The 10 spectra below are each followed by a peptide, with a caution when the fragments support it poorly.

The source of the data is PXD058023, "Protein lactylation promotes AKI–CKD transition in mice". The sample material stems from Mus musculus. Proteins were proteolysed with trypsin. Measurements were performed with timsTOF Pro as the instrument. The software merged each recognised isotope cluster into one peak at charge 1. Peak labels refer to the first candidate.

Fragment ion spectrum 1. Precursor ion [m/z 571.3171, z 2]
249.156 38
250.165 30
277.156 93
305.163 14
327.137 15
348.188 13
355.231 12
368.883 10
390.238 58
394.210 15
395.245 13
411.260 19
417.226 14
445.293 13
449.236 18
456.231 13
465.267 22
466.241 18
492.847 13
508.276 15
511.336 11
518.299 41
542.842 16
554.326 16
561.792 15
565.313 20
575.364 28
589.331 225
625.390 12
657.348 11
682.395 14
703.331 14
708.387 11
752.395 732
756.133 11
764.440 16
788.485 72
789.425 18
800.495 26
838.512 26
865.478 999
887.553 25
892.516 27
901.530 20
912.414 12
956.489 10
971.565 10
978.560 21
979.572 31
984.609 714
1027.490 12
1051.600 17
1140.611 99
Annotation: 518.30 [y3], 589.33 [y4], 752.40 [y5], 865.48 [y6], 978.56 [y7], 277.16 [b2], 390.24 [b3], 249.16 [a2]
ID: YIIYAK[hydroxyisobutyryl]ER, 90%
Monoisotopic mass: 1140.6179 Da
Taxon: Mus musculus

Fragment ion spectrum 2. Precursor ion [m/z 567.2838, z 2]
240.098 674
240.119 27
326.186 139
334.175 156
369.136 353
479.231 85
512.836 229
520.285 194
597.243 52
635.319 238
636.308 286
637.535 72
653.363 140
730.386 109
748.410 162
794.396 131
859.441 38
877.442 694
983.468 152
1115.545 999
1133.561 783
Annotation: 520.29 [y3], 635.32 [y4], 748.41 [y5], 877.44 [y6], 730.39 [y5-H2O], 859.44 [y6-H2O], 240.10 [b2-NH3], 369.14 [b3-NH3], 597.24 [b5-NH3], 1133.56 [precursor]
ID: QQEIDMK[hydroxyisobutyryl]R, 85%; something unlisted, 15%
Monoisotopic mass: 1132.5547 Da
Taxon: Mus musculus

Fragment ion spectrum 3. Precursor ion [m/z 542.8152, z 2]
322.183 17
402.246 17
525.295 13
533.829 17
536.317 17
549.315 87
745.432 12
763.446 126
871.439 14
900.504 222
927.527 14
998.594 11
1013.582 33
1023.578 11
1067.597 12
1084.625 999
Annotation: 402.25 [y3], 549.32 [y4], 763.45 [y5], 900.50 [y6], 1013.58 [y7], 322.18 [b3], 536.32 [b4], 1084.63 [precursor]
ID: ALHK[hydroxyisobutyryl]FLNR, 90%
Monoisotopic mass: 1083.6189 Da
Taxon: Mus musculus

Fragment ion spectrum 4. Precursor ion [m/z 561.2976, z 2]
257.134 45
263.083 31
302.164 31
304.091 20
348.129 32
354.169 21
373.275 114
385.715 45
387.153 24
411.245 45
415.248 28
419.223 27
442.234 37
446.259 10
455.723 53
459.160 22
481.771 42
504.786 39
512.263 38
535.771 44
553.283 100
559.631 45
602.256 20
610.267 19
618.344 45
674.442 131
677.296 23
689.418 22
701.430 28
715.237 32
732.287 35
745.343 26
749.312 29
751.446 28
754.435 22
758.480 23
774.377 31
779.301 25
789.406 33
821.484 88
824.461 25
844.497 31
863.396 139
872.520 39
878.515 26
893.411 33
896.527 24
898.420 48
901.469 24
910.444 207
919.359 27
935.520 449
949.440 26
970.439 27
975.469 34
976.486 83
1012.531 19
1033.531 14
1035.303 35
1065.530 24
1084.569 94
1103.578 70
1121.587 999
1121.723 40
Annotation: 373.28 [y3], 674.44 [y5], 821.48 [y6], 411.25 [y6²⁺], 935.52 [y7], 749.31 [b6], 975.47 [b8], 732.29 [b6-NH3], 1121.59 [precursor]
ID: GENM[Oxidation]SK[hydroxyisobutyryl]ILK, 90%
Monoisotopic mass: 1120.5798 Da
Taxon: Mus musculus

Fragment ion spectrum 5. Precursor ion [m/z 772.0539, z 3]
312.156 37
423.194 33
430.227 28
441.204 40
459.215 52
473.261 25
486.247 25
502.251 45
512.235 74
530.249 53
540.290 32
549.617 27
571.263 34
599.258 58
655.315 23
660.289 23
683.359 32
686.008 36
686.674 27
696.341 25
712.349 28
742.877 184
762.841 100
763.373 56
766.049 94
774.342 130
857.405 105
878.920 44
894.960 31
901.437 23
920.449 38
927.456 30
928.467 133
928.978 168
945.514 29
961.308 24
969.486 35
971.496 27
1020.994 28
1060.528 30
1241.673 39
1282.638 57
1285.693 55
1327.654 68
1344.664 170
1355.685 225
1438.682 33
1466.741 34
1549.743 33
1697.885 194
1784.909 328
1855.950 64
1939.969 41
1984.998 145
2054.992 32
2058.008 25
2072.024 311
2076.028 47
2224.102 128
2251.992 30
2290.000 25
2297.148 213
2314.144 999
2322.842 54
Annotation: 857.41 [y8], 1355.69 [y13], 1697.89 [y15], 1784.91 [y16], 1855.95 [y17], 928.47 [y17²⁺], 1985.00 [y18], 2072.02 [y19], 459.22 [b4], 530.25 [b5], 1060.53 [b9], 1344.66 [b12], 1466.74 [y14-NH3], 2054.99 [y19-NH3], 312.16 [b3-H2O], 441.20 [b4-H2O], 512.24 [b5-H2O], 599.26 [b6-H2O], 1327.65 [b12-NH3], 502.25 [a5], 766.05 [precursor-H2O³⁺], 2314.14 [precursor]
ID: ELSEASK[hydroxyisobutyryl]QTANVLSGAC[Carbamidomethyl]GLHR, 35%; something unlisted, 65%

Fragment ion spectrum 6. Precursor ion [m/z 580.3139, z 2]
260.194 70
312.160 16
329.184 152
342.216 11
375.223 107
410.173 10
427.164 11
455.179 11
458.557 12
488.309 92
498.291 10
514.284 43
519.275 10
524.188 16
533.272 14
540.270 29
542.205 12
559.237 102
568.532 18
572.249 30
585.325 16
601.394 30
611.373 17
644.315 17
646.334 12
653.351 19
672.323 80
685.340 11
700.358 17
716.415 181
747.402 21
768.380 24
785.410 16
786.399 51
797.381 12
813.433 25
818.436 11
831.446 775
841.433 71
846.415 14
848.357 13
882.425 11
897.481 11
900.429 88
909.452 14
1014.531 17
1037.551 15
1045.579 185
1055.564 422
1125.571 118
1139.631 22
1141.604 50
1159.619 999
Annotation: 260.19 [y2], 375.22 [y3], 488.31 [y4], 601.39 [y5], 716.42 [y6], 831.45 [y7], 1045.58 [y8], 329.18 [b2], 559.24 [b4], 672.32 [b5], 785.41 [b6], 900.43 [b7], 813.43 [y7-H2O], 514.28 [y8-H2O²⁺], 312.16 [b2-NH3], 542.21 [b4-NH3], 768.38 [b6-NH3], 882.43 [b7-H2O], 1159.62 [precursor]
ID: NK[hydroxyisobutyryl]DDIIDLK, 90%
Monoisotopic mass: 1158.6132 Da
Taxon: Mus musculus

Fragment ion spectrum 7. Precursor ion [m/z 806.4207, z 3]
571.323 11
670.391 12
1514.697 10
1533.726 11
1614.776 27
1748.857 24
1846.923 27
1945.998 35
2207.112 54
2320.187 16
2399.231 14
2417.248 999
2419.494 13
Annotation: 1533.73 [y13], 1846.92 [y15], 1946.00 [y16], 2207.11 [y18], 2320.19 [y19], 571.32 [b5], 670.39 [b6], 2417.25 [precursor]
ID: PLNFVVK[hydroxyisobutyryl]TYAVSHTQEDLNR, 40%; something unlisted, 60%

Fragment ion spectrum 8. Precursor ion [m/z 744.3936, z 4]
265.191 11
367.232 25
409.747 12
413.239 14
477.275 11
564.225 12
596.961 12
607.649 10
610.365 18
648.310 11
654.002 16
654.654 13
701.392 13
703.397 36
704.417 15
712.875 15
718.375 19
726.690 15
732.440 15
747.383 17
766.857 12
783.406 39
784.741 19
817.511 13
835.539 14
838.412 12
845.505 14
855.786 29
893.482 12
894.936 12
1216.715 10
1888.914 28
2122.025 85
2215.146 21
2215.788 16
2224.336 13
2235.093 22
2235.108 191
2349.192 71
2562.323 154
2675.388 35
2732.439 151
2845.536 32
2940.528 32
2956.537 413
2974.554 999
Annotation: 703.40 [y7], 477.28 [y9²⁺], 894.94 [y16²⁺], 596.96 [y16³⁺], 2122.03 [y19], 2235.11 [y20], 783.41 [y21³⁺], 2562.32 [y22], 2675.39 [y23], 2732.44 [y24], 2845.54 [y25], 413.24 [b4], 701.39 [b12²⁺], 835.54 [b7-H2O], 2974.55 [precursor]
ID: ELGLK[hydroxyisobutyryl]LLYAVNTHC[Carbamidomethyl]HADHITGTGVLR, 40%; something unlisted, 60%

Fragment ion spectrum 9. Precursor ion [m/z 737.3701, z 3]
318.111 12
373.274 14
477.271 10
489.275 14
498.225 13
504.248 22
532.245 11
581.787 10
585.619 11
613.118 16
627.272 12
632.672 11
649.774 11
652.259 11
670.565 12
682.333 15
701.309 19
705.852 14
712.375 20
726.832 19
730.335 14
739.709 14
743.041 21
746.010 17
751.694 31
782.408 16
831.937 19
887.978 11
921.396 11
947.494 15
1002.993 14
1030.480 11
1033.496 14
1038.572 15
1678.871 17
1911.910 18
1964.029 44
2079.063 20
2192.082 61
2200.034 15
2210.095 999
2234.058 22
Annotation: 373.27 [y3], 1678.87 [y14], 1964.03 [y16], 2079.06 [y17], 318.11 [b3], 532.25 [b4], 504.25 [a4], 2210.10 [precursor]
ID: MDAK[hydroxyisobutyryl]QEPNLQVDHMNLLK, 40%; something unlisted, 60%

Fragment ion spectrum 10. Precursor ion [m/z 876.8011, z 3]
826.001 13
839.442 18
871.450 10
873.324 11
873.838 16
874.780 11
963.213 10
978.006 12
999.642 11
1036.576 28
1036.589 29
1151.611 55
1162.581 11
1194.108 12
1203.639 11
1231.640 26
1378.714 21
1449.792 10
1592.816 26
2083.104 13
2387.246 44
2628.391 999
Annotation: 1036.58 [y9], 1151.61 [y10], 2387.25 [y20], 1194.11 [y20²⁺], 1231.64 [b10], 1378.71 [b11], 1592.82 [b13], 871.45 [y14-NH3²⁺], 2628.39 [precursor]
ID: LQFGTSHVFK[hydroxyisobutyryl]FVDPIQDHVLSK, 35%; something unlisted, 65%